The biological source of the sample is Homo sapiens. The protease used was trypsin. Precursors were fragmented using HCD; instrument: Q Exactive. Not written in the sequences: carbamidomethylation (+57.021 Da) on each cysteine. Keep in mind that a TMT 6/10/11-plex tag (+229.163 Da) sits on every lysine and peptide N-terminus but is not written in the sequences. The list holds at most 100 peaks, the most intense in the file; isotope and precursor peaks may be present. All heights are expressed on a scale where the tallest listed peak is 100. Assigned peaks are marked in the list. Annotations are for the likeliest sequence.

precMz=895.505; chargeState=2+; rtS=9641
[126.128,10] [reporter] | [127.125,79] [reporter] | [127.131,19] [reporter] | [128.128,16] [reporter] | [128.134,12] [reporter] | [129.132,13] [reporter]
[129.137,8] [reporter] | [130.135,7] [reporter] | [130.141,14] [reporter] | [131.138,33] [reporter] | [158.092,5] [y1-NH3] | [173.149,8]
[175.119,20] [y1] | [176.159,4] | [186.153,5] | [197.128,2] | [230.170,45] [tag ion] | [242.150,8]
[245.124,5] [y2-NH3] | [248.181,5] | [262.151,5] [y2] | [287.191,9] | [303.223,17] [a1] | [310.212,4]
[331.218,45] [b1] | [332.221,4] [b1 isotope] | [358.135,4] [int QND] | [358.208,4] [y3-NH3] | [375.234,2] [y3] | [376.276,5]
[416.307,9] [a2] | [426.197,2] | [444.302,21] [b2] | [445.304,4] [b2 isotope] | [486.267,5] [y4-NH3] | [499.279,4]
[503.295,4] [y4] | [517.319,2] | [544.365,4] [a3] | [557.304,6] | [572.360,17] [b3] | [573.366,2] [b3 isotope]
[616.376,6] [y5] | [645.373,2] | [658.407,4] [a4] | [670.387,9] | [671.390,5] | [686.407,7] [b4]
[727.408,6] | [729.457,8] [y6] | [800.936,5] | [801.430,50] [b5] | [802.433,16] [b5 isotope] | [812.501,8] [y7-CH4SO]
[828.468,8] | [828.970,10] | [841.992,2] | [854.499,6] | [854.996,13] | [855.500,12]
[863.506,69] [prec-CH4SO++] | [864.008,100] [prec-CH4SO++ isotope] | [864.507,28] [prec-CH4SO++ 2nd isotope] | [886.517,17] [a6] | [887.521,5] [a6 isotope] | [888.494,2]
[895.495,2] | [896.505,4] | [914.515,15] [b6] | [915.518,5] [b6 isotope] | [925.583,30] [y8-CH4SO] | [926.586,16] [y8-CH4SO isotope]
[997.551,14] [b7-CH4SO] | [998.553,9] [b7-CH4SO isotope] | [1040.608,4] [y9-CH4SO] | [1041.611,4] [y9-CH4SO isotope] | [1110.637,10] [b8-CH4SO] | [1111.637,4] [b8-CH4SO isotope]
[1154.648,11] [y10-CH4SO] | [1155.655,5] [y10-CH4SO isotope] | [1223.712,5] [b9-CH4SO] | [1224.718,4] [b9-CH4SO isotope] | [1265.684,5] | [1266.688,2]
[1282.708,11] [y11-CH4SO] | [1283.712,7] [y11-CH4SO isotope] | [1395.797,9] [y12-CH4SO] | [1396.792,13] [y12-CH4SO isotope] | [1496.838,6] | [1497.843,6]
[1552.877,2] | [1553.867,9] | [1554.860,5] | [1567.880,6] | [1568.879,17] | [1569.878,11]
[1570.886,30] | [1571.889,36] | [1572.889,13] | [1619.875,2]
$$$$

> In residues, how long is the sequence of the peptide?
The peptide has 13 residues.

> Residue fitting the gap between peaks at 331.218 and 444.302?
Observed difference: 113.084. Matching residue: leucine or isoleucine (L/I). Residue mass: 113.084.

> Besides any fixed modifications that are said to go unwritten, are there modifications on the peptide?
Yes, this peptide carries oxidation on M7.

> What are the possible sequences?
TIQNDIM(+15.99)LLQLSR
Confidence in the match: 99%

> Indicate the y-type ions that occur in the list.
y1, y2, y3, y4, y5 and y6.